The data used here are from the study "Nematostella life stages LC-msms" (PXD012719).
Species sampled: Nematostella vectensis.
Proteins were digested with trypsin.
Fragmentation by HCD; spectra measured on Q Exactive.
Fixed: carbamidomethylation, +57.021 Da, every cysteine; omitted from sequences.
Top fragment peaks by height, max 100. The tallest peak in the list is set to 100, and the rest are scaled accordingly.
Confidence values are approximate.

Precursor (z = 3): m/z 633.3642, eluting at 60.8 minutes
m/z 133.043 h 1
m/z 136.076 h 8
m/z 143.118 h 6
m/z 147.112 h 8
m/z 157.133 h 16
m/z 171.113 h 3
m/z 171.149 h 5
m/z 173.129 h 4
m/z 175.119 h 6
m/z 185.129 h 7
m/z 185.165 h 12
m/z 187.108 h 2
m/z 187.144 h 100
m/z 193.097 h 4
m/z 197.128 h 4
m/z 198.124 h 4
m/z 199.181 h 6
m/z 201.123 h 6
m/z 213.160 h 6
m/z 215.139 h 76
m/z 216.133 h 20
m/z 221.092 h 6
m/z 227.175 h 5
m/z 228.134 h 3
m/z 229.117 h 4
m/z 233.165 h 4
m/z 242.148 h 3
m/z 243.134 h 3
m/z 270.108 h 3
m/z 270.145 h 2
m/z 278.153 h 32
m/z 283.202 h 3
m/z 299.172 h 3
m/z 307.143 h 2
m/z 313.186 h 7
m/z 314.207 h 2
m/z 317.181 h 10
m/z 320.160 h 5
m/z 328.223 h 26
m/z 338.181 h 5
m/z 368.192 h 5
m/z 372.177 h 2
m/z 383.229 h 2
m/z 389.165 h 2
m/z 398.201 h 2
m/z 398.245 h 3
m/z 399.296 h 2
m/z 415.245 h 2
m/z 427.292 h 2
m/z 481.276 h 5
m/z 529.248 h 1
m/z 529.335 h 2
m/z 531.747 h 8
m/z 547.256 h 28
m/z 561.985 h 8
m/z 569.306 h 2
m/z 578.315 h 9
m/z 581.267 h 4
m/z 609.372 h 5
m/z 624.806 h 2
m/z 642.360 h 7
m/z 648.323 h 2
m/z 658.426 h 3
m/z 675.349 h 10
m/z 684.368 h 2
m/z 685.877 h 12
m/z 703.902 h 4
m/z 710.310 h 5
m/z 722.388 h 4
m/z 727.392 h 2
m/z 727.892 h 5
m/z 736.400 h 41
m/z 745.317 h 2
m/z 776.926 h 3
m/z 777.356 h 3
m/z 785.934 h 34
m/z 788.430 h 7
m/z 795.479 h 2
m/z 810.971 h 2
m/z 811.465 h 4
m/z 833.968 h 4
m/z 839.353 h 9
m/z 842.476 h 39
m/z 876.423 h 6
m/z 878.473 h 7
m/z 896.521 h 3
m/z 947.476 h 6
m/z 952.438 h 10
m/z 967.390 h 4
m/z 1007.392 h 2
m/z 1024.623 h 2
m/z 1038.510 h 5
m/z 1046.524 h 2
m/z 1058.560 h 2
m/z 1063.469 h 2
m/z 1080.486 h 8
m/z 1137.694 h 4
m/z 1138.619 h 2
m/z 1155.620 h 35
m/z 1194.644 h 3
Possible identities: {"TLLVTSKPGNVIKPGDMK": "99%"}
Modifications: none
Formula: C84H148N22O25S
Calculated mass: 1897.0707 Da
Explained intensity: 73%
Residues the ladder does not order: T1-L2, G9-V11, P14-D16
Assignments: 147.112 = y1, 278.153 = y2, 547.256 = y5, 675.349 = y6, 338.181 = y6++, 788.430 = y7, 1058.560 = y10, 1155.620 = y11, 578.315 = y11++, 642.360 = y12++, 685.877 = y13++, 736.400 = y14++, 785.934 = y15++, 842.476 = y16++, 561.985 = y16+++, 215.139 = b2, 328.223 = b3, 427.292 = b4, 810.971 = b16++, 529.248 = y5-H2O, 569.306 = y11-H2O++, 727.392 = y14-H2O++, 727.892 = y14-NH3++, 776.926 = y15-H2O++, 833.968 = y16-NH3++, 197.128 = b2-H2O, 187.144 = a2, 399.296 = a4, 173.129 = int VT-CO, 185.165 = int LV-CO, 198.124 = int SK-H2O, 199.181 = int LL-CO, 201.123 = int VT, 213.160 = int LV, 216.133 = int SK, 227.175 = int LL, 270.108 = int PGD, 299.172 = int TSK-H2O, 313.186 = int SKP, 314.207 = int LVT, 317.181 = int TSK, 368.192 = int PGNV, 398.201 = int KPGD, 481.276 = int PGNVI, 609.372 = int PGNVIK